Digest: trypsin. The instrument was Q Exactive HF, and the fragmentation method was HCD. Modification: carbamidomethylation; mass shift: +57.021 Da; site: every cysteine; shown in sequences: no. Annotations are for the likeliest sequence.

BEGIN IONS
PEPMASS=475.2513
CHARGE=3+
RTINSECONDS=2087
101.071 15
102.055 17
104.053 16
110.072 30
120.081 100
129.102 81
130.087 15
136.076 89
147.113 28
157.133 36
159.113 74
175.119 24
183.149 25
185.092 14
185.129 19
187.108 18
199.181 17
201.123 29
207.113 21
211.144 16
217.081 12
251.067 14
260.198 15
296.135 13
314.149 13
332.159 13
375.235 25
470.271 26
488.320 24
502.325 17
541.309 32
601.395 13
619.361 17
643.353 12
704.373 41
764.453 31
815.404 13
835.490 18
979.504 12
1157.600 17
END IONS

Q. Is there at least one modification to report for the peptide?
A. No, there is none to report.

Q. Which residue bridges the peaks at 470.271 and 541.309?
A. Between the peaks lies a gap of 71.038, matching alanine (A), for which the residue mass is 71.037.

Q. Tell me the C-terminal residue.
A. K = lysine.

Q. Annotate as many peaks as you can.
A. 147.11 y1+; 470.27 y4+; 541.31 y5+; 704.37 y6+; 979.50 y8+; 211.14 b2+; 129.10 y1-H2O+; 130.09 y1-NH3+; 815.40 y7-NH3+; 183.15 a2+; 185.09 internal PS; 296.14 internal ASH; 314.15 internal PSF-H2O; 332.16 internal PSF; 101.07 imm Q; 110.07 imm H; 120.08 imm F; 136.08 imm Y

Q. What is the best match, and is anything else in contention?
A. LPSFFQYASHVK [near certain]

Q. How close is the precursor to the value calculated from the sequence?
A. theoretical_mz=475.2505; error=+1.7 ppm.

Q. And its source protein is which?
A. Mitochondrial carrier (PMEA_00034852, A0AAU9W8B4, Pocillopora meandrina), residues 71 to 82.

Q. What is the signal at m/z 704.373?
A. Identity of m/z 704.373: y6+ - the last 6 residues (YASHVK), charge 1+.